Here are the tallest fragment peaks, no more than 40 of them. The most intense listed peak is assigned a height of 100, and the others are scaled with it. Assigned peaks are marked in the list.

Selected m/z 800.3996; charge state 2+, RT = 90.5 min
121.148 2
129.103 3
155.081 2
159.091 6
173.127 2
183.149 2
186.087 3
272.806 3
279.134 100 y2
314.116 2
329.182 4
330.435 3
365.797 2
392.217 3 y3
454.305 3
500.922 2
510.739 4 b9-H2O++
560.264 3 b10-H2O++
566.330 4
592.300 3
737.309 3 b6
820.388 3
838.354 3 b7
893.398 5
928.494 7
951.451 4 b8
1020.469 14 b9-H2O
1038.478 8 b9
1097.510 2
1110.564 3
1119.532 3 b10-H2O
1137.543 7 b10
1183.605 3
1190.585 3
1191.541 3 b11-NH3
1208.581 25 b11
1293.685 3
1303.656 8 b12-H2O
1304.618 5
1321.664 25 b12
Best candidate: KYSNEDTLSVALPY (prob. 99%)
Mods: none
Elemental formula: C72H110N16O25
Precursor error: +1.2 ppm
Share of listed intensity explained: 73%
Bond coverage: 7 of 13
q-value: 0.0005
Measured neutral mass: 1598.785 Da
Specificity: one end was not made by the enzyme
Order taken from the database: K1-D6, P13-Y14

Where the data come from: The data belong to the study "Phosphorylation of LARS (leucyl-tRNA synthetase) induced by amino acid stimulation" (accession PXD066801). The biological source of the sample is Homo sapiens. Experimental condition: strain: HEK293T; material: cells; genotype: overexpression of FLAG-tagged LARS; extract: anti-FLAG affinity purification, in-gel digest of LARS band. The protease used was trypsin. Measurements were performed with Orbitrap Eclipse as the instrument.